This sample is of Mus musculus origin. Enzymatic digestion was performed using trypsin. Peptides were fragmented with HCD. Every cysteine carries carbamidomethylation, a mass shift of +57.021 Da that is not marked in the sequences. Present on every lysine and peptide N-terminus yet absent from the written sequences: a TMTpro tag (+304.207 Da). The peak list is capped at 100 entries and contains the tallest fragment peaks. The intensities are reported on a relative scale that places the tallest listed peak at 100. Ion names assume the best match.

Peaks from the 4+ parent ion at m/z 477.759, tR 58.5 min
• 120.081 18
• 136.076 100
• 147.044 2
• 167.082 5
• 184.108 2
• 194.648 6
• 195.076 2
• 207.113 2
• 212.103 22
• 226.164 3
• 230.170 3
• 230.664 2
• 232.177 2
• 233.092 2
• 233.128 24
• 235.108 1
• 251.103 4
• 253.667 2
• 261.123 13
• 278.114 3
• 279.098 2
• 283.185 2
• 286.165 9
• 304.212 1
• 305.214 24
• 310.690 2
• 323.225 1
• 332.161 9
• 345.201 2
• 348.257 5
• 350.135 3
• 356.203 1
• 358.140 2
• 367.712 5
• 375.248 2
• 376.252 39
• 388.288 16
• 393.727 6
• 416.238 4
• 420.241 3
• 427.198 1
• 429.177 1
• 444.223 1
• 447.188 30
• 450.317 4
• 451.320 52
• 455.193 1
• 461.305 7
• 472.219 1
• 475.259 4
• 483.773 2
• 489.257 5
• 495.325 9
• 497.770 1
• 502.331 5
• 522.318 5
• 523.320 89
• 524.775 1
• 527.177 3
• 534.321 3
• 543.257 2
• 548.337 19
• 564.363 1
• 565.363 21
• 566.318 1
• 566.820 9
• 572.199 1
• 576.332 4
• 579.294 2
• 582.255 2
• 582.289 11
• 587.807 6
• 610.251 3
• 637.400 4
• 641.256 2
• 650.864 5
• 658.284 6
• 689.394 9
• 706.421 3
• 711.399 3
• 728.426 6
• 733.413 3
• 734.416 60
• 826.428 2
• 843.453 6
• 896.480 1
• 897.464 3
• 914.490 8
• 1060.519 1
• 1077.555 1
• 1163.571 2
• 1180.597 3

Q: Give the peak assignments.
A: y1 +K 451.320 | y1(2+) 226.164 | y2 +N 565.363 | y2(2+) 283.185 | y3 +Y 728.426 | y4 +D 843.453 | y5 +A 914.490 | y6 +Y 1077.555 | y7(2+) +P 587.807 | b1 +A 376.252 | b2 +F 523.320 | b4 +PN 734.416 | b8 1180.597 | y2-17 548.337 | y3-17 711.399 | y3-17(2+) 356.203 | y4-17 826.428 | y5-18 896.480 | y5-17 897.464 | y6-17 1060.519 | y7-17(2+) 579.294 | b8-17 1163.571 | a1 348.257 | a2 495.325 | a4 706.421 | int PN-28 184.108 | int YA-28 207.113 | int PN 212.103 | int PY-28 233.128 | int YA 235.108 | int DY-28 251.103 | int PY 261.123 | int YN 278.114 | int DY 279.098 | int PYA 332.161 | int YAD 350.135 | int PYAD 447.188 | int PNPY 472.219 | int PNPYA 543.257 | int PYADY 610.251 | int PNPYAD 658.284 | Imm-F 120.081 | Imm-Y 136.076 | tag ion 305.214

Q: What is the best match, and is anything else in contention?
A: AFPNPYADYNK (99%)

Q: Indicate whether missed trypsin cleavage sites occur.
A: None.

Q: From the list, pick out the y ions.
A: y1, y2, y3, y4, y5, y6 and y7.